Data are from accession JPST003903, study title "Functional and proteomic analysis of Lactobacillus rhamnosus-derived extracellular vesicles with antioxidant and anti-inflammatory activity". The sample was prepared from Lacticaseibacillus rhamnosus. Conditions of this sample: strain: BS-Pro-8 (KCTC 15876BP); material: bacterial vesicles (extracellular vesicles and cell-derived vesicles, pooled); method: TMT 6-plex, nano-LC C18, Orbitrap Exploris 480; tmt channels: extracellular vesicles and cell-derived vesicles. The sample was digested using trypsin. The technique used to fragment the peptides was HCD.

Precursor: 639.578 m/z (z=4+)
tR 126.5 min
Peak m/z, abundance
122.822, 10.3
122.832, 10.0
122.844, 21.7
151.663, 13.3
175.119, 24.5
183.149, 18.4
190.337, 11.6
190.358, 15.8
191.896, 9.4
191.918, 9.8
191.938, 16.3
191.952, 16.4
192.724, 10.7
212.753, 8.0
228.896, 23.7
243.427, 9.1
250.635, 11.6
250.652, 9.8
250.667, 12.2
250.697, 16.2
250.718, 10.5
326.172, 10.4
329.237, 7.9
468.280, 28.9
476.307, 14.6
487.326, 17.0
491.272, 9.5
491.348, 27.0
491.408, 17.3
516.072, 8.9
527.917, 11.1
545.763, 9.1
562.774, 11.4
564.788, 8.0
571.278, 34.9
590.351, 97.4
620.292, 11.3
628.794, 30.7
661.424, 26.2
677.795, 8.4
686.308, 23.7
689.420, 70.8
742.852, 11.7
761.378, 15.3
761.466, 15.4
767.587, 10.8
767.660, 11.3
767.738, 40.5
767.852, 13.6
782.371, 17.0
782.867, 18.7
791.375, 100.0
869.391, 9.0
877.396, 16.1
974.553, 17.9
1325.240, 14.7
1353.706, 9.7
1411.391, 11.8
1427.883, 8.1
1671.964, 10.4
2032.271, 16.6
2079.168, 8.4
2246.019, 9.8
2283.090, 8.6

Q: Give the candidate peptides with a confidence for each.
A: [+229.1629]-VFNVLGDPIDDGEAFGPDHRR
Probability correct: 99%
Next best: none in contention

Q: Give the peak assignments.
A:
791.375 → y14++
590.351 → b3
689.420 → b4
571.278 → y10++
628.794 → y11++
468.280 → y3
661.424 → a4
175.119 → y1
686.308 → y12++
782.867 → y14-NH3++
974.553 → b7
782.371 → y14-H2O++
877.396 → y16++
476.307 → b2
742.852 → y13++
527.917 → y14+++
326.172 → internal-DPI
677.795 → y12-NH3++
329.237 → b1

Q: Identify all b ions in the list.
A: b1, b2, b3, b4 and b7.

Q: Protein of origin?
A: ATP synthase subunit beta (atpD, A0A171J9P8), residues 92 to 112.